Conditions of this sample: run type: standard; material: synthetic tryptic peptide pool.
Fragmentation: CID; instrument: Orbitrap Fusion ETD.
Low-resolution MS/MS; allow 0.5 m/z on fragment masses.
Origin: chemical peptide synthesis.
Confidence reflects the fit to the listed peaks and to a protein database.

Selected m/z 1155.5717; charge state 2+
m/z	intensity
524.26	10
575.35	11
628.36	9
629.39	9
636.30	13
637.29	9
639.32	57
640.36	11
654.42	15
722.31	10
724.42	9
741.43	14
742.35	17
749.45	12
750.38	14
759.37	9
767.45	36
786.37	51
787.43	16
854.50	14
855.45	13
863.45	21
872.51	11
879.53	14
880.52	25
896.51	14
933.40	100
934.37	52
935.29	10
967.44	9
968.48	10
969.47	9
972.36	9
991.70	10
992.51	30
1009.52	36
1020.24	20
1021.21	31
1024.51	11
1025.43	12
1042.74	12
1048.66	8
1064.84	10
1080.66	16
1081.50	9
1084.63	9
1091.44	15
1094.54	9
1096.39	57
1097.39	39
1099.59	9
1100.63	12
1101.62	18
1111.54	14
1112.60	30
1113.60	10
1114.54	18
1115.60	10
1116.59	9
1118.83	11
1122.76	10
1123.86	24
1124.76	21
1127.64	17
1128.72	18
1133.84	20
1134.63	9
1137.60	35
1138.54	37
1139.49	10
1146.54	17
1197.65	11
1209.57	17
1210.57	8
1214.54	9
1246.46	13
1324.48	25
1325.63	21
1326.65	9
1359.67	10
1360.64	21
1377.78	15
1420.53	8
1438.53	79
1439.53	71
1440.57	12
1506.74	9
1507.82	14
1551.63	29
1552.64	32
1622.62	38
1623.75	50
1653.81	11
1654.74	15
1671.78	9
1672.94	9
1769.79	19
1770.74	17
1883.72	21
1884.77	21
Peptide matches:
#1 IITVNFAINDLYFFSEM[Oxidation]EK, 0.99
Molecular formula: C108H160N22O32S
Calculated monoisotopic mass: 2309.1290 Da
Bond coverage: 11 of 18
Peaks accounted for:
m/z 639.32: y5
m/z 786.37: y6
m/z 933.40: y7
m/z 1096.39: y8
m/z 1209.57: y9
m/z 1324.48: y10
m/z 1438.53: y11
m/z 1551.63: y12
m/z 1622.62: y13
m/z 1769.79: y14
m/z 1883.72: y15
m/z 759.37: b7
m/z 872.51: b8
m/z 1101.62: b10
m/z 1214.54: b11
m/z 1377.78: b12
m/z 1671.78: b14
m/z 1420.53: y11-H2O
m/z 524.26: b5-NH3
m/z 741.43: b7-H2O
m/z 742.35: b7-NH3
m/z 854.50: b8-H2O
m/z 968.48: b9-H2O
m/z 1197.65: b11-NH3
m/z 1359.67: b12-H2O
m/z 1360.64: b12-NH3
m/z 1506.74: b13-H2O
m/z 1653.81: b14-H2O
m/z 1654.74: b14-NH3
m/z 1146.54: precursor-H2O++
m/z 640.36: y5 13C
m/z 787.43: y6 13C
m/z 934.37: y7 13C
m/z 1097.39: y8 13C
m/z 1210.57: y9 13C
m/z 1325.63: y10 13C
m/z 1439.53: y11 13C
m/z 1552.64: y12 13C
m/z 1672.94: b14 13C
m/z 1770.74: y14 13C
m/z 1884.77: y15 13C